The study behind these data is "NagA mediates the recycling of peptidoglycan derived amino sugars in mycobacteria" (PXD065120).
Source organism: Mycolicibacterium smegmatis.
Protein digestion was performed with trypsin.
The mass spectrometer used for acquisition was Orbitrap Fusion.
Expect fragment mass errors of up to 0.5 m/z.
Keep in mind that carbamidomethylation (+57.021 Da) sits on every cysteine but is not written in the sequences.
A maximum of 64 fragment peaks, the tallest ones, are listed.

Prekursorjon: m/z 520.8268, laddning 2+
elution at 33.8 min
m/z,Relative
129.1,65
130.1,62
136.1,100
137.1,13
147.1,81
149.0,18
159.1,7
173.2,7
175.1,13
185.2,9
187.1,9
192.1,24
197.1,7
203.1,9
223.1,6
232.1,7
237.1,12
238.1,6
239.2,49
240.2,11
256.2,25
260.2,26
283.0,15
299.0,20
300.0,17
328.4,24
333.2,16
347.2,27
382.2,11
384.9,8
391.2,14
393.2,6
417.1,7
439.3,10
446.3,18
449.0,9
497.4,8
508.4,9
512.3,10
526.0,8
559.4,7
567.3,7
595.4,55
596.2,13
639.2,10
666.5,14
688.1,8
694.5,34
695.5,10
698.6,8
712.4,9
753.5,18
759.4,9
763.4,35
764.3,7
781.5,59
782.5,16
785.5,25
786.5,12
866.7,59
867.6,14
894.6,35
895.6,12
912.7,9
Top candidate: VRPLEVSLK [high, 99%]
PTMs: none; Calculated mass: 1039.6390 Da; Share of listed intensity explained: 49%; Backbone bonds with an ion: 5 of 8; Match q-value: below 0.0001; Source protein: proline dehydrogenase (MSMEI_4989, I7FRM7); Protein's organism: Mycolicibacterium smegmatis; Residues whose order the peaks leave open: V1-R2, P3-E5
Labelled peaks:
y1 +K 147.1
y2 +L 260.2
y3 +S 347.2
y4 +V 446.3
y7 +PLE 785.5
y7²⁺ 393.2
b2 +VR 256.2
b5 +PLE 595.4
b6 +V 694.5
b7 +S 781.5
b8 +L 894.6
y1-H2O 129.1
b2-NH3 239.2
b7-H2O 763.4
a5 567.3
a7 753.5
b5 13C 596.2
b6 13C 695.5
b7-H2O 13C 764.3
b7 13C 782.5
y7 13C 786.5
b8 13C 895.6